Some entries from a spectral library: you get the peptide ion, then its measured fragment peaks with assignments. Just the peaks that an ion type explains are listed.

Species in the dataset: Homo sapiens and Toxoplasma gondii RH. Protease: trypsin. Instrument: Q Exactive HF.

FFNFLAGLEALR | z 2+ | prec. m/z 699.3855
102.056(1%) <immonium E>|120.081(16%) <immonium F>|157.135(2%) <internal LA-CO>|158.093(2%) <y1-NH3>|175.120(7%) <y1>|185.129(1%) <internal LA>|234.125(4%) <internal FN-CO>|242.150(3%) <internal LAG>|
262.120(4%) <internal FN>|267.150(9%) <a2>|295.145(7%) <b2>|300.157(3%) <internal GLE>|359.238(5%) <y3>|409.187(14%) <b3>|658.388(67%) <y6>|729.426(100%) <y7>|
842.510(96%) <y8>|1103.628(44%) <y10>
Match confidence: 0.99

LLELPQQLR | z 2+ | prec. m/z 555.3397
175.120(6%) <y1>|227.176(7%) <b2>|356.218(7%) <b3>|624.342(6%) <y5-NH3>|641.374(74%) <y5>|754.454(30%) <y6>|883.503(100%) <y7>
Match confidence: 0.99

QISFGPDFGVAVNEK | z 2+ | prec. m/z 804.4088
120.081(14%) <immonium F>|147.113(5%) <y1>|214.156(19%) <a2>|242.152(7%) <b2>|270.110(6%) <internal GPD>|292.132(4%) <internal SFG>|311.170(12%) <b3-H2O>|329.182(7%) <b3>|
390.201(20%) <y3>|516.247(17%) <b5-NH3>|560.306(46%) <y5>|716.402(53%) <y7>|863.461(46%) <y8>|1075.544(74%) <y10>|1132.572(100%) <y11>
Match confidence: 0.99